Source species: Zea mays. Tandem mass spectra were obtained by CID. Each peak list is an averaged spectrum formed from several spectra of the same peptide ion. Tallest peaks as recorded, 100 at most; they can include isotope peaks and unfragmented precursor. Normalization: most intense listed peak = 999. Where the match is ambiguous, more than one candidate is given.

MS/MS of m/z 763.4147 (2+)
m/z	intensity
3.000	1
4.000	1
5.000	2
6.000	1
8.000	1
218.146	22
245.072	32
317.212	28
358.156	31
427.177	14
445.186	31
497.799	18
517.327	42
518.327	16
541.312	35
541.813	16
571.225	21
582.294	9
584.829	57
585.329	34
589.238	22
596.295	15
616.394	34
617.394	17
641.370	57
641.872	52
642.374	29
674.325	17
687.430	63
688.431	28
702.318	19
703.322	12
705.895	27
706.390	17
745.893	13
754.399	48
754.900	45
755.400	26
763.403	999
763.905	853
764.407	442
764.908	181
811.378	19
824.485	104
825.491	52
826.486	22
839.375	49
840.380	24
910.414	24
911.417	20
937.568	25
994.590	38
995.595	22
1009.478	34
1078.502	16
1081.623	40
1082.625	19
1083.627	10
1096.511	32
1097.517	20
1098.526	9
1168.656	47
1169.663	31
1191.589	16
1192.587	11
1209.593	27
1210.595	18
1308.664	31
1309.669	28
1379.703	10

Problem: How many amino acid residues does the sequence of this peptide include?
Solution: Residue count: 15.

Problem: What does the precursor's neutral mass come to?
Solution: Applying (m/z − 1.00728) × 2 yields 1524.815 Da.

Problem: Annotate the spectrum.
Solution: 218.146 is y2 +AK, 317.212 is y3 +V, 517.327 is y5 +SI, 616.394 is y6 +V, 687.430 is y7 +A, 824.485 is y8 +H, 937.568 is y9 +L, 994.590 is y10 +G, 497.799 is y10^2, 1081.623 is y11 +S, 541.312 is y11^2, 1168.656 is y12 +S, 584.829 is y12^2, 641.370 is y13^2 +L, 705.895 is y14^2 +E, 245.072 is b2 +DE, 358.156 is b3 +L, 445.186 is b4 +S, 589.238 is b6 +SG, 702.318 is b7 +L, 839.375 is b8 +H, 910.414 is b9 +A, 1009.478 is b10 +V, 1096.511 is b11 +S, 1209.593 is b12 +I, 1308.664 is b13 +V, 1379.703 is b14 +A, 427.177 is b4-H2O, 571.225 is b6-H2O, 1078.502 is b11-H2O, 1191.589 is b12-H2O, 596.295 is b12-H2O^2, 674.325 is a7, 811.378 is a8, 754.399 is p-H2O^2, 763.403 is p^2, 518.327 is y5+i, 541.813 is y11^2+i, 585.329 is y12^2+i, 617.394 is y6+i, 641.872 is y13^2+i, 642.374 is y13^2+2i, 688.431 is y7+i, 703.322 is b7+i, 706.390 is y14^2+i, 754.900 is p-H2O^2+i, 755.400 is p-H2O^2+2i, 763.905 is p^2+i, 764.407 is p^2+2i, 764.908 is p^2+3i, 825.491 is y8+i, 826.486 is y8+2i, 840.380 is b8+i, 911.417 is b9+i, 995.595 is y10+i, 1082.625 is y11+i, 1083.627 is y11+2i, 1097.517 is b11+i, 1098.526 is b11+2i, 1169.663 is y12+i, 1192.587 is b12-H2O+i, 1210.595 is b12+i, 1309.669 is b13+i

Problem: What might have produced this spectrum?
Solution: {"DELSSGLHAVSIVAK": 0.99}

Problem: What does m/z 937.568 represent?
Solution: The peak at m/z 937.568 is y9: the last 9 residues (LHAVSIVAK), charge 1+.